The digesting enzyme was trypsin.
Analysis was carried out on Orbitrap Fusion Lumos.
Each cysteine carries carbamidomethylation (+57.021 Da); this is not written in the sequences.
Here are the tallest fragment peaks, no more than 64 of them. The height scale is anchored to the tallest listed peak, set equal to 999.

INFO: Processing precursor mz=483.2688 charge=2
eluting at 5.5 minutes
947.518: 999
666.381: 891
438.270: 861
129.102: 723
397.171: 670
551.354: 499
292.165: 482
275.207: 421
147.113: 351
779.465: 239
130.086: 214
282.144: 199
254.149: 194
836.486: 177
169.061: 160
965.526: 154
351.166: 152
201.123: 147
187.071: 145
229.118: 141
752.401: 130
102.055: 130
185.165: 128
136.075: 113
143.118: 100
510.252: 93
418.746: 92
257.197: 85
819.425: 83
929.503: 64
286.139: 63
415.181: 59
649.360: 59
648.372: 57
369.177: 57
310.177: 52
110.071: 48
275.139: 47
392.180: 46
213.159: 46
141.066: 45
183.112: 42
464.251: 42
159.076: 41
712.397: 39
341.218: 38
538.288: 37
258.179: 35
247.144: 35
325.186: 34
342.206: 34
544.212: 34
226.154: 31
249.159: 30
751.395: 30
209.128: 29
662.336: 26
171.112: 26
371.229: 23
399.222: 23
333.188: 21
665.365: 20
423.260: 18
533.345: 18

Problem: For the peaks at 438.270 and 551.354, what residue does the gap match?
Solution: The gap amounts to 113.084; the matching residue is leucine or isoleucine (L/I) at residue mass 113.084.

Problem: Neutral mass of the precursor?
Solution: The neutral mass is 964.523 Da, from (m/z − 1.00728) × 2.

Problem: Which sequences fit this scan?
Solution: EGLDIYKK
Match confidence: 0.99

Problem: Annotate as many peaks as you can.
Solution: 102.055 (a1), 129.102 (y1-H2O), 130.086 (y1-NH3), 136.075 (imm. Y), 143.118 (internal GL-CO), 147.113 (y1), 159.076 (a2), 169.061 (b2-H2O), 171.112 (internal GL), 187.071 (b2), 201.123 (internal LD-CO), 229.118 (internal LD), 257.197 (y2-H2O), 258.179 (y2-NH3), 275.207 (y2), 282.144 (b3-H2O), 286.139 (internal GLD), 292.165 (internal YK), 392.180 (internal DIY), 397.171 (b4-H2O), 399.222 (internal GLDI), 415.181 (b4), 418.746 (y7 2+), 438.270 (y3), 510.252 (b5-H2O), 533.345 (y4-H2O), 551.354 (y4), 648.372 (y5-H2O), 649.360 (y5-NH3), 666.381 (y5), 779.465 (y6), 819.425 (b7), 836.486 (y7), 965.526 (p)

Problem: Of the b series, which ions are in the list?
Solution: b2, b4 and b7.

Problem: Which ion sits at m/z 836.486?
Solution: m/z 836.486 is labelled y7, which refers to the last 7 residues (GLDIYKK), charge 1+.

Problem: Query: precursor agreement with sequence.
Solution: The calculated m/z is 483.2687, so the error is +0.1 ppm.